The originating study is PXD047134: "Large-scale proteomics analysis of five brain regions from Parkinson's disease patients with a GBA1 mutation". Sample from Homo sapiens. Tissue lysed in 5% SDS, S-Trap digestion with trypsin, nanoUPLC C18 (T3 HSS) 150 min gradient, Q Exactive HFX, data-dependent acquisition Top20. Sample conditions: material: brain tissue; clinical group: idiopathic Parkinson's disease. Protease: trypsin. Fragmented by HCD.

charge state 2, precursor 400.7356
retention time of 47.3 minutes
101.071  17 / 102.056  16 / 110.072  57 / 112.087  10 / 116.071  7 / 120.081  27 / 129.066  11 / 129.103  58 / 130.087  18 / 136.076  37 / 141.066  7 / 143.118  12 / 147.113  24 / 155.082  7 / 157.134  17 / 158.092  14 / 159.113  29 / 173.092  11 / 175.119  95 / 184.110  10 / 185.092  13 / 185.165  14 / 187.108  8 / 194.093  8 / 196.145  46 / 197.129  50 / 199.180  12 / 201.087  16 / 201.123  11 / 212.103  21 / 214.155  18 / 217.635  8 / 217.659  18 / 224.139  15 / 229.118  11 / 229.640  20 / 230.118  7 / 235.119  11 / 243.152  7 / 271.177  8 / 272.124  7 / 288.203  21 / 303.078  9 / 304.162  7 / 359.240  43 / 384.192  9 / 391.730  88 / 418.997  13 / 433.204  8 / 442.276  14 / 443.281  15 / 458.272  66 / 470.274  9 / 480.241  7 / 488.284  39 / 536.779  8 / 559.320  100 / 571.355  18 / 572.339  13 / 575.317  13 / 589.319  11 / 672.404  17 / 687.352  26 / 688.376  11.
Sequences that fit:
1) QLAEALR 0.99
Mods: none; Theoretical neutral mass: 799.4552 Da; Error: +1.8 ppm; Share of listed intensity explained: 38%; Order not shown by the fragments: none
Marked peaks:
101.071  17 <a1> / 102.056  16 <imm E> / 110.072  57 <unknown> / 112.087  10 <imm R-NH3> / 116.071  7 <unknown> / 120.081  27 <unknown> / 129.066  11 <unknown> / 129.103  58 <unknown> / 130.087  18 <unknown> / 136.076  37 <unknown> / 141.066  7 <unknown> / 143.118  12 <unknown> / 147.113  24 <unknown> / 155.082  7 <unknown> / 157.134  17 <unknown> / 158.092  14 <y1-NH3> / 159.113  29 <unknown> / 173.092  11 <unknown> / 175.119  95 <y1> / 184.110  10 <unknown> / 185.092  13 <unknown> / 185.165  14 <unknown> / 187.108  8 <unknown> / 194.093  8 <unknown> / 196.145  46 <unknown> / 197.129  50 <unknown> / 199.180  12 <unknown> / 201.087  16 <unknown> / 201.123  11 <unknown> / 212.103  21 <unknown> / 214.155  18 <a2> / 217.635  8 <unknown> / 217.659  18 <unknown> / 224.139  15 <b2-H2O> / 229.118  11 <unknown> / 229.640  20 <unknown> / 230.118  7 <unknown> / 235.119  11 <unknown> / 243.152  7 <unknown> / 271.177  8 <y2-NH3> / 272.124  7 <int AEA> / 288.203  21 <y2> / 303.078  9 <unknown> / 304.162  7 <unknown> / 359.240  43 <y3> / 384.192  9 <unknown> / 391.730  88 <precursor-H2O²⁺> / 418.997  13 <unknown> / 433.204  8 <unknown> / 442.276  14 <unknown> / 443.281  15 <unknown> / 458.272  66 <unknown> / 470.274  9 <y4-H2O> / 480.241  7 <unknown> / 488.284  39 <y4> / 536.779  8 <unknown> / 559.320  100 <y5> / 571.355  18 <unknown> / 572.339  13 <unknown> / 575.317  13 <unknown> / 589.319  11 <unknown> / 672.404  17 <y6> / 687.352  26 <unknown> / 688.376  11 <unknown>.